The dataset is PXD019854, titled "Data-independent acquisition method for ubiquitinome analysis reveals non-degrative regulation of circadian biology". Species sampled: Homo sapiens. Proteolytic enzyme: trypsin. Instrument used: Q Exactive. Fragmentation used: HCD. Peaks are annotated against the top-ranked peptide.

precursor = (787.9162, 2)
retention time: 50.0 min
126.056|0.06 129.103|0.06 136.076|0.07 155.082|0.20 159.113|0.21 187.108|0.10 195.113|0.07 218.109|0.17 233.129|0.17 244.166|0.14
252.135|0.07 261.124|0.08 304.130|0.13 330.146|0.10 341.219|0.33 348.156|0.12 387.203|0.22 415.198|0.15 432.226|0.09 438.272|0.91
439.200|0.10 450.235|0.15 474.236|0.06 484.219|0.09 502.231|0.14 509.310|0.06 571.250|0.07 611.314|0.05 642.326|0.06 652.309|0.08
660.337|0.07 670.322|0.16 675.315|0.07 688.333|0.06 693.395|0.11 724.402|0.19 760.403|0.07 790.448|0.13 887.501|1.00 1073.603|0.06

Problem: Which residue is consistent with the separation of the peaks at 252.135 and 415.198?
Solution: The gap is 163.063, which matches tyrosine (Y), residue mass 163.063.

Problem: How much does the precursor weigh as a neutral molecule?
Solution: The m/z less the proton mass (1.00728), all multiplied by 2, is 1573.818 Da.

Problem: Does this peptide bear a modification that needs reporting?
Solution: No, nothing to report.

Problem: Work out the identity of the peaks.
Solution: y1-H2O 129.103; imm(Y) 136.076; b2 155.082; internal-SV-CO 159.113; internal-SV 187.108; internal-PP 195.113; internal-PY-CO 233.129; y2 244.166; b3 252.135; internal-PY 261.124; internal-PYS-H2O 330.146; y3 341.219; internal-PYS 348.156; a4 387.203; b4 415.198; y4 438.272; internal-PPPSA 450.235; a5 474.236; b5-H2O 484.219; b5 502.231; y5 509.310; b6-H2O 571.250; a7 660.337; b7-H2O 670.322; b7 688.333; y7 693.395; y8 790.448; y9 887.501; y11 1073.603

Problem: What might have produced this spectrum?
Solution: PGPYSSVPPPSAPPPK, confident

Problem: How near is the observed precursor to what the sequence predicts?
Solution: The calculated m/z is 787.9143, so the error is +2.4 ppm.